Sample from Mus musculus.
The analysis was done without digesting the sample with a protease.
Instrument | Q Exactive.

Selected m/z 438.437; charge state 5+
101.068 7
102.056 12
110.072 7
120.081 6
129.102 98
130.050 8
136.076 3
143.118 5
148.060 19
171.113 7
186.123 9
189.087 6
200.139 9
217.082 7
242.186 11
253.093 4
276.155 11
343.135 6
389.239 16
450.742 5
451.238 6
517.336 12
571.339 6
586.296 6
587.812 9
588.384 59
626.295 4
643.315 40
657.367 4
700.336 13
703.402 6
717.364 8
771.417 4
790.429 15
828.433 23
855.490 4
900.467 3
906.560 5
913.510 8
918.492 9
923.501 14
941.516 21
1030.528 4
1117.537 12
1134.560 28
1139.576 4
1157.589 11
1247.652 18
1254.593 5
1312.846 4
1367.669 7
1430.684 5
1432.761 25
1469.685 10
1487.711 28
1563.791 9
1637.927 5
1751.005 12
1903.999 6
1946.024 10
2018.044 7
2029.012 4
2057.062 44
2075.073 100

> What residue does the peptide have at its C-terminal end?
Residue: glutamate (E).

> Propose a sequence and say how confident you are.
LGNIRSDGKISEQSDAKLKE
P(correct): 99%

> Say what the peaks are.
m/z 2075.073: y19
m/z 2057.062: y19-H2O
m/z 1134.560: y10
m/z 1432.761: y13
m/z 941.516: b9
m/z 148.060: y1
m/z 1247.652: y11
m/z 389.239: y3
m/z 790.429: y7
m/z 923.501: b9-H2O
m/z 1117.537: y10-NH3
m/z 102.056: imm(E)
m/z 517.336: y4
m/z 276.155: y2
m/z 242.186: internal KI
m/z 918.492: y8
m/z 200.139: internal AK
m/z 186.123: internal GK
m/z 130.050: y1-H2O
m/z 217.082: internal SE
m/z 2018.044: y18
m/z 171.113: b2
m/z 571.339: y5-NH3
m/z 189.087: internal SE-CO
m/z 451.238: y8-NH3^2+
m/z 703.402: y6
m/z 1903.999: y17
m/z 450.742: y8-H2O^2+
m/z 143.118: a2
m/z 900.467: b17^2+

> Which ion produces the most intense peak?
m/z 2075.073 corresponds to y19, i.e. the last 19 residues (GNIRSDGKISEQSDAKLKE), charge 1+.

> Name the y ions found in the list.
y1, y2, y3, y4, y6, y7, y8, y10, y11, y13, y17, y18 and y19.

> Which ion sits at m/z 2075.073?
m/z 2075.073 represents y19, namely the last 19 residues (GNIRSDGKISEQSDAKLKE), charge 1+.